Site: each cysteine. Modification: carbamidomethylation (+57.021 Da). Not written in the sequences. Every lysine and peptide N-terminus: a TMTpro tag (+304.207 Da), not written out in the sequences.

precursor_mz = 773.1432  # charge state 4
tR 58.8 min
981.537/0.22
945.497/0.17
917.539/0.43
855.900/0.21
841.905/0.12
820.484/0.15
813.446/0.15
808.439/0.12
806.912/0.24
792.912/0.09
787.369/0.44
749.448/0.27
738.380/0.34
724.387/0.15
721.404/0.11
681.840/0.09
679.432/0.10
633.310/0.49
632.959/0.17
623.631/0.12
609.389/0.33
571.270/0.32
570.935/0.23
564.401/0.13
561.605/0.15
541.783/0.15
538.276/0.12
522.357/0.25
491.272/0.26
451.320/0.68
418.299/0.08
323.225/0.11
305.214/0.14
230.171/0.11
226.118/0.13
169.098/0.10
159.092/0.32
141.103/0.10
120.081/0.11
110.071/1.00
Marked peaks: 451.320 = y1 +K | 522.357 = y2 +A | 609.389 = y3 +S | 813.446 = y5 +GM[+15.9949] | 981.537 = y7 +PA | 491.272 = y7^2 | 418.299 = b1 +L | 721.404 = b4 +SSE | 808.439 = b5 +S | 945.497 = b6 +H | 541.783 = b7^2 +H | 787.369 = b12^2 | 855.900 = b13^2 +H | 570.935 = b13^3 | 632.959 = b14^3 +W | 749.448 = y5-64 | 820.484 = y6-64 | 917.539 = y7-64 | 633.310 = b10-98^2 | 681.840 = b11-98^2 | 738.380 = b12-98^2 | 806.912 = b13-98^2 | 141.103 = internal-PA-28 | 169.098 = internal-PA | 226.118 = internal-PAG | 110.071 = Imm-H | 159.092 = Imm-W | 305.214 = intact tag | 571.270 = b13^3 iso1
Leading candidate: LSSESHHGGS[+79.9663]PIHWVLPAGM[+15.9949]SAK, probability 99%
Modified residues: phosphorylation on S10 and oxidation on M20 | Formula: C121[13C]14H212N33[15N]4O41PS | Monoisotopic mass: 3088.5451 Da | Bond coverage: 13 of 22 | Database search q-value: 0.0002 | Protein: YTH domain-containing protein 1 (YTHDC1, Q96MU7) | Location: 415-437 | Measured neutral mass: 3088.544 Da | Order not shown by the fragments: S2-E4, G8-I12, V15-L16, P17-A18, G19-M20

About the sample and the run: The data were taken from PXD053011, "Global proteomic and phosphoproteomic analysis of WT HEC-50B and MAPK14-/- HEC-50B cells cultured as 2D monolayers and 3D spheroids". The biological source of the sample is Homo sapiens. Conditions of this sample: strain: HEC-50B; material: cells; time: 12 days culture; extract: phosphopeptides (Fe-NTA enrichment); mixed conditions: wild type and MAPK14 knockout, 2D monolayer and 3D spheroid; fraction: 1. The peptides result from digestion with trypsin. The peptide ions were fragmented by HCD; the mass spectrometer was Orbitrap Exploris 480.